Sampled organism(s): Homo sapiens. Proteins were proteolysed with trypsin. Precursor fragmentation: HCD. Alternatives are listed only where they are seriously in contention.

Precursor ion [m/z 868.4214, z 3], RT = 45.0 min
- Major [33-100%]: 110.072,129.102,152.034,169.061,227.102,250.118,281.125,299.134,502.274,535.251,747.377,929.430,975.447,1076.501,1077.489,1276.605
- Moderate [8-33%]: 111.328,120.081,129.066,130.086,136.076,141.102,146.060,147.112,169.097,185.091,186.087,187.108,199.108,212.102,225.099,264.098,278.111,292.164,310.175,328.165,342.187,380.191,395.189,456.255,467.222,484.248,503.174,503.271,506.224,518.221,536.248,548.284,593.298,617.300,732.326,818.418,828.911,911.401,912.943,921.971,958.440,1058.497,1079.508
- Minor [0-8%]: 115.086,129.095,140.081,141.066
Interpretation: NYKEPEPAPNSVSITGSVDDHFAK with an M+1 precursor, 90%
Modified residues: none | Backbone bonds with an ion: 10 of 23 | From protein: Transcription cofactor vestigial-like protein 4 (VGLL4, Q14135) | Position in protein: 220-243 | Protein's organism: Homo sapiens | Neutral mass: 2602.242 Da (M+1 peak) | Order taken from the database: N1-Y2, K3-E4, P5-A8, P9-V12, S13-I14, G16-V18, H21-A23
Annotated peaks: {"1076.501": "y10", "975.447": "y9", "1276.605": "y12", "129.102": "y1-H2O", "502.274": "y4", "535.251": "b4", "227.102": "internal-EP", "281.125": "internal-PNS-H2O", "250.118": "a2", "110.072": "imm H", "299.134": "internal-PNS", "929.430": "b8", "136.076": "imm Y", "380.191": "internal-PAPN", "617.300": "y5", "732.326": "y6", "212.102": "internal-PN", "169.097": "internal-PA", "199.108": "internal-EP-CO", "141.102": "internal-PA-CO", "467.222": "internal-PAPNS", "912.943": "y18-NH3²⁺", "518.221": "b4-NH3", "395.189": "internal-PEPA", "120.081": "imm F", "130.086": "y1-NH3", "278.111": "b2", "292.164": "internal-YK", "147.112": "y1", "187.108": "internal-SV"}